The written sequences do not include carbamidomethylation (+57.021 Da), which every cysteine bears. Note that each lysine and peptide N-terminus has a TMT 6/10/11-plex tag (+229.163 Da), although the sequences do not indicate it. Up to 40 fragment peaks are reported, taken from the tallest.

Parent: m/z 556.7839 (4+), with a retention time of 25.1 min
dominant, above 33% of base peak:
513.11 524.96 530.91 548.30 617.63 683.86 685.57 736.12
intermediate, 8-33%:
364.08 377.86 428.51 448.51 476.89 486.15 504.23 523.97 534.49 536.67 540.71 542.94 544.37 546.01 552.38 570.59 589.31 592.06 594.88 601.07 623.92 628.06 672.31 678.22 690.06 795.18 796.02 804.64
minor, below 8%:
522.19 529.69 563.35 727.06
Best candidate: NCIHTDDDEKISYR
Confidence in the match: high, 99%
Modifications: only the fixed ones
Elemental formula: C88[13C]8H152N24[15N]2O32S
Monoisotopic mass: 2223.0996 Da
Explained intensity: 44%
Bonds covered: 8 of 13
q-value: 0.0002
Protein: Sulfide:quinone oxidoreductase, mitochondrial (SQOR, Q9Y6N5)
Location: 126-139
Order taken from the database: N1-C2, K10-R14
Ions assigned: y5++ at 448.51; y6++ at 513.11; y7++ at 570.59; y8++ at 628.06; y9++ at 685.57; y10++ at 736.12; y11++ at 804.64; b2 at 504.23; b4++ at 377.86; b5++ at 428.51; y10-H2O++ at 727.06; a3 at 589.31; b2-H2O or b6++ at 486.15; b8++ or b11+++ at 601.07; prec-H2O++++ at 552.38

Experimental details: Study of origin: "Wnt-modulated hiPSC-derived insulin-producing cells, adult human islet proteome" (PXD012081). In terms of species, the sample is from Homo sapiens. Conditions of this sample: run type: fraction series; material: hiPSC-derived pancreatic endocrine cells and adult pancreatic islets (mixed in TMT pool); extract: basic pH reversed-phase peptide fraction. Cleaved with trypsin. The instrument was Orbitrap Fusion, and the fragmentation method was CID. Fragment tolerance: 0.5 m/z.